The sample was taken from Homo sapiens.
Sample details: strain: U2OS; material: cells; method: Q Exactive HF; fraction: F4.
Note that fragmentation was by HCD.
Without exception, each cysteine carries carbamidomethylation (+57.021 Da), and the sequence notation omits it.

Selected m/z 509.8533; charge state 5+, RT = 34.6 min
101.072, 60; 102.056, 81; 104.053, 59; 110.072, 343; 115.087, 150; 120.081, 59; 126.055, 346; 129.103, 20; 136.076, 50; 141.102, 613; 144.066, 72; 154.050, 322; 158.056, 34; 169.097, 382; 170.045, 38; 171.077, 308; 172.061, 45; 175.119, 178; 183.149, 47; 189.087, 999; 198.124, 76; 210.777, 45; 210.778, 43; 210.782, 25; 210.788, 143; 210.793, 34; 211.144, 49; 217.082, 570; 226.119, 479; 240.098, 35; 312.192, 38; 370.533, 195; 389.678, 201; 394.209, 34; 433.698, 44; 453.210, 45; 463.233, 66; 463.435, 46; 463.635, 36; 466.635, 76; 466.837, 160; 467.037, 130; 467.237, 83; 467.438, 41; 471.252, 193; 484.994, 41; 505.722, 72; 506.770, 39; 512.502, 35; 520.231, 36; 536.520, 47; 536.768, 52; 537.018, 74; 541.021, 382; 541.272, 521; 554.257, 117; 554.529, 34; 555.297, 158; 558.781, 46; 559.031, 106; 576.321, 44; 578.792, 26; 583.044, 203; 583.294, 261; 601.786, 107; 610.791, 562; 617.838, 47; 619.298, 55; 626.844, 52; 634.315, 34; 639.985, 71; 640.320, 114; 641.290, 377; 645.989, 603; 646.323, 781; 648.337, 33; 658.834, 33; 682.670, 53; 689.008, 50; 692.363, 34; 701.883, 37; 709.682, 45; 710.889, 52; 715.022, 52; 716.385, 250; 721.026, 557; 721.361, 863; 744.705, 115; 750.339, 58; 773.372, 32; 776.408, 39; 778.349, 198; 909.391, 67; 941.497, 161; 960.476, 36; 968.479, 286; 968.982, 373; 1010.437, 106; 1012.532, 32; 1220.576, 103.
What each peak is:
* 101.07 = Imm-Q
* 102.06 = Imm-E
* 104.05 = Imm-M
* 110.07 = Imm-H
* 136.08 = Imm-Y
* 175.12 = y1
* 189.09 = a2
* 217.08 = b2
* 312.19 = internal PLT
* 389.68 = y6²⁺
* 394.21 = internal PAPQ
* 453.21 = y3
* 466.64 = y20⁵⁺
* 466.84 = y20⁵⁺ M+1
* 467.04 = y20⁵⁺ M+2
* 467.24 = y20⁵⁺ M+3
* 505.72 = y8²⁺
* 554.26 = y4
* 601.79 = y10-H2O²⁺
* 610.79 = y10²⁺
* 641.29 = y5
* 645.99 = y16³⁺
* 646.32 = y16³⁺ M+1
* 716.39 = internal PHRPLD
* 721.03 = y18³⁺
* 721.36 = y18³⁺ M+1
* 744.71 = y19³⁺
* 773.37 = y13²⁺
* 778.35 = y6
* 909.39 = y7
* 968.48 = y16²⁺
* 968.98 = y16²⁺ M+1
* 1010.44 = y8
* 1220.58 = y10
Suggested sequence: SEPAPQPHRPLDPLTMHSTYDR (high)
Chemical formula: C110H169N33O35S | Calculated monoisotopic mass: 2544.2180 Da | Precursor error: +4.8 ppm | Protein match: E3 SUMO-protein ligase PIAS4 (PIAS4, Q8N2W9) | Residues: 71-92 | Protein's organism: Homo sapiens | Neutral mass: 2544.230 Da